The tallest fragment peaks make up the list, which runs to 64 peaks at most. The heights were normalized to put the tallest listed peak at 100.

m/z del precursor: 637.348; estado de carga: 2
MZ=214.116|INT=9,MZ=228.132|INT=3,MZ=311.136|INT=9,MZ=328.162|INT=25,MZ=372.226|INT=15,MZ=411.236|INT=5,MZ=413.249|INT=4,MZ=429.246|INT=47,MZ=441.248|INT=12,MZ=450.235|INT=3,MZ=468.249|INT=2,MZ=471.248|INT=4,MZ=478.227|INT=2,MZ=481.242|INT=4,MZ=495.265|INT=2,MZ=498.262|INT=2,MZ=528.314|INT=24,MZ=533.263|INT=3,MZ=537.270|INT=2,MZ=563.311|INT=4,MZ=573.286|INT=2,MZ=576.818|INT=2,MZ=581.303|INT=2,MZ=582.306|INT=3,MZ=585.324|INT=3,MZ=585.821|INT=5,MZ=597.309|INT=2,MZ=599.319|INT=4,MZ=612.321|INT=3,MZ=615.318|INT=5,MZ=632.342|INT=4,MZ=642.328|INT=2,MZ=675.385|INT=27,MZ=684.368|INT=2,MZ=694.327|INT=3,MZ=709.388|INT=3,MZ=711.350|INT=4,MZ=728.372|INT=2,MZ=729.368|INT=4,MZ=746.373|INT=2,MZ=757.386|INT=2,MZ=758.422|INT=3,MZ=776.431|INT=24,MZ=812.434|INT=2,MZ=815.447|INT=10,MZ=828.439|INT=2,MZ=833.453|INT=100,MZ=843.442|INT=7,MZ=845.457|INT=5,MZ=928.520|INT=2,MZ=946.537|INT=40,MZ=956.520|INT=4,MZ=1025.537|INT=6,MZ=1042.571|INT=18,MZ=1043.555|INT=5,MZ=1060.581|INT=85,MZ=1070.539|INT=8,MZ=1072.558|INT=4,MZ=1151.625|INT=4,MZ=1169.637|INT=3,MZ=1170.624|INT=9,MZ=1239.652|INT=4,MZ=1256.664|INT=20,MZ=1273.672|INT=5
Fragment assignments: 372.226 y4, 429.246 y5 +G, 528.314 y6 +V, 675.385 y7 +F, 776.431 y8 +T, 833.453 y9 +G, 946.537 y10 +L, 1060.581 y11 +N, 214.116 b2 +NV, 328.162 b3 +N, 441.248 b4 +L, 498.262 b5 +G, 599.319 b6 +T, 746.373 b7 +F, 845.457 b8 +V, 758.422 y8-H2O, 815.447 y9-H2O, 928.520 y10-H2O, 1042.571 y11-H2O, 1043.555 y11-NH3, 311.136 b3-NH3, 481.242 b5-NH3, 581.303 b6-H2O, 728.372 b7-H2O, 729.368 b7-NH3, 828.439 b8-NH3, 413.249 a4
Top hit: NVNLGTFVGPAGK
Assignment confidence: high
Explained intensity: 76% | Cleavages seen: 8 of 12 | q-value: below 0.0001 | Neutral mass: 1272.681 Da | Residues whose order the peaks leave open: N1-V2, P10-K13

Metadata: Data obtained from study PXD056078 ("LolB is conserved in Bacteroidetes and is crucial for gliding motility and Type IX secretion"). Taxon: Flavobacterium johnsoniae. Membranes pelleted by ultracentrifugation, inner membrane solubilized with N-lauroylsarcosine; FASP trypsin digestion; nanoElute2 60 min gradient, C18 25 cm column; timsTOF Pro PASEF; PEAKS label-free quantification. enzyme=trypsin. MS instrument: timsTOF Pro.